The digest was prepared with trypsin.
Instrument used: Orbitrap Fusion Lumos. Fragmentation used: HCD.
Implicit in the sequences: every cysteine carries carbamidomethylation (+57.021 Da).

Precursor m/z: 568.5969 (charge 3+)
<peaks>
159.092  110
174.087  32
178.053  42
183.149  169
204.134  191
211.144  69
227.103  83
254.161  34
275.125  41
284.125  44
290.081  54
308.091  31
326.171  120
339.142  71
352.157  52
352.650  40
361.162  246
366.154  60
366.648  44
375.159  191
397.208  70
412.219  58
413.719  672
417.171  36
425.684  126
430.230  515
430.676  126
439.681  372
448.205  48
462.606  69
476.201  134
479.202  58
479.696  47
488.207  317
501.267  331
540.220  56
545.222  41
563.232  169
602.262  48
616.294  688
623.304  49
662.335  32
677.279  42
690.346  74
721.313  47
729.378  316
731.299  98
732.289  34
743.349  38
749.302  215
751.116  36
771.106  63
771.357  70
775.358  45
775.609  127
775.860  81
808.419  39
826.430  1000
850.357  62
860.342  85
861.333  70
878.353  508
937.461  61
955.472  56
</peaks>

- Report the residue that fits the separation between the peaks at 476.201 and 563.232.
  A difference of 87.031 is observed; it matches serine (S), residue mass 87.032.

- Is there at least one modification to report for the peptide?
  No modifications to list.

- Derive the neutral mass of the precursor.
  1702.769 Da; that is (m/z − 1.00728) times 3.

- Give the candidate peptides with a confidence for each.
  NSHHSWEPLDAPEGK (prob. 0.99)

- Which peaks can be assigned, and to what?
  159.092 imm W, 174.087 a2, 183.149 internal PL-28, 204.134 y2, 211.144 internal PL, 227.103 internal EP, 275.125 internal HH, 284.125 internal DAP, 326.171 internal PLD, 339.142 b3, 366.154 b6-18^2, 366.648 b6-17^2, 375.159 b6^2, 397.208 internal PLDA, 412.219 y4-18, 413.719 y8^2, 430.230 y4, 430.676 b7-18^2, 439.681 b7^2, 448.205 a4, 476.201 b4, 479.202 b8-18^2, 479.696 b8-17^2, 488.207 b8^2, 501.267 y5, 540.220 internal HSWE, 545.222 b5-18, 563.232 b5, 602.262 b10^2, 616.294 y6, 623.304 internal PLDAPE, 729.378 y7, 731.299 b6-18, 732.289 b6-17, 743.349 y13-17^2, 808.419 y8-18, 826.430 y8, 850.357 a7, 860.342 b7-18, 861.333 b7-17, 878.353 b7, 937.461 y9-18, 955.472 y9

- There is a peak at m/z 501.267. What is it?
  Ion y5 is the peak at m/z 501.267: the last 5 residues (APEGK), charge 1+.

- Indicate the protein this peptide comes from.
  Ubiquitin carboxyl-terminal hydrolase 54 (USP54, Q70EL1, Homo sapiens), residues 984 to 998.

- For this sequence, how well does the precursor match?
  Calculated m/z 568.5973 implies an error of -0.6 ppm.